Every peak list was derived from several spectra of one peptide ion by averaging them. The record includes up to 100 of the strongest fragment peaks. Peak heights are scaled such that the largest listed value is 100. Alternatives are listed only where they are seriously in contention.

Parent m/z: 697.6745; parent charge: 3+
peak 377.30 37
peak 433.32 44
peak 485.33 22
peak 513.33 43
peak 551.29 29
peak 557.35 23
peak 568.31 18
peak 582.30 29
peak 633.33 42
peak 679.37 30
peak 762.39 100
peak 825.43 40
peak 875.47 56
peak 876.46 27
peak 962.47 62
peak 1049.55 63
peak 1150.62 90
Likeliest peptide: VN(deam)ANIGNSAVTSSIEEEVEK (0.35); alternatively VNAN(deam)IGNSAVTSSIEEEVEK (0.30); alternatively VNANIGN(deam)SAVTSSIEEEVEK (0.20)
Localization is not certain.
Protein: Phosphomethylpyrimidine synthase (thiC, P30136); Residues: 236-255; Species: Escherichia coli
Labelled peaks (top candidate): a5 485.33, b5 513.33, y5 633.33, y6 762.39, b9-17 825.43, y7 875.47, y7 13C 876.46, y8 962.47, y9 1049.55, y10 1150.62

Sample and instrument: Sample source (organism): Escherichia coli. Dissociation method: HCD. Fragment masses are of low resolution, good to about 0.5 m/z.